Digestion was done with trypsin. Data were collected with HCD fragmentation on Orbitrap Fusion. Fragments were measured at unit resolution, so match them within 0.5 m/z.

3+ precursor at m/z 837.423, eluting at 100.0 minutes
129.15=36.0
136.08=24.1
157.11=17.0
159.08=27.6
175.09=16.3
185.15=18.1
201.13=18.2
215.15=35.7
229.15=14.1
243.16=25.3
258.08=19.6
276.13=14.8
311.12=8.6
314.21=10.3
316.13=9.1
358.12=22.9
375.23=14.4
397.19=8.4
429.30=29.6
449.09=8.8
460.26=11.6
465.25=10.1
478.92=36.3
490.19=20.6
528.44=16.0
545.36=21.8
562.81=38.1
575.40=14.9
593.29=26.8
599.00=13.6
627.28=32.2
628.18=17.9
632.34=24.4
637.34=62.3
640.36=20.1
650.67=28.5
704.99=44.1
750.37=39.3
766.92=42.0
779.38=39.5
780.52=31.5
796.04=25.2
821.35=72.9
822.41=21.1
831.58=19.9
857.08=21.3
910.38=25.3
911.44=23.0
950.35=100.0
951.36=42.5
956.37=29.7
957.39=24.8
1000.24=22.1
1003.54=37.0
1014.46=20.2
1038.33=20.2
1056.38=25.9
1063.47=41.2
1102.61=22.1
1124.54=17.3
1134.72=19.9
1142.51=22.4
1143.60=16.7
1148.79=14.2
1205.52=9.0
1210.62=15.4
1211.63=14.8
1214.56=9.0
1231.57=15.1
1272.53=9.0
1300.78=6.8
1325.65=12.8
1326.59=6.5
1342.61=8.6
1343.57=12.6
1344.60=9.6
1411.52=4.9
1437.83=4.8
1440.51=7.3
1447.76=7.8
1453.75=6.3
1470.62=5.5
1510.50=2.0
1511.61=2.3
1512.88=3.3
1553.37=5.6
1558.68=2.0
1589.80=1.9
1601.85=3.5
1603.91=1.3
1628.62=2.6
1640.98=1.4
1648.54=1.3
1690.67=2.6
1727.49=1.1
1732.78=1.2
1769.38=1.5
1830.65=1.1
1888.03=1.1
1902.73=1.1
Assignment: IEDLRPFKADDFIEALFARED
Probability: 99%
Formula: C114H172N28O36
Share of listed intensity explained: 38%
Backbone bonds with an ion: 14 of 20
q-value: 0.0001
Order not shown by the fragments: I1-E2, L4-R5, P6-K8, A18-R19, E20-D21
Fragment matches: y8 (950.35); y7 (821.35); y5 (637.34); y8 iso1 (951.36); y9 (1063.47); y6 (750.37); a2 (215.15); b5 (627.28); b11++ (650.67); b10++ (593.29); b2 (243.16); b3 (358.12); y7 iso1 (822.41); y4 (490.19); y19++ (1134.72); p-H2O+++ (831.58); b19++ (1124.54); y10 (1210.62); y10 iso1 (1211.63); y11 (1325.65); b5++ (314.21); b12 (1447.76); y12 (1440.51); b11 (1300.78); y11 iso1 (1326.59); y13 (1511.61)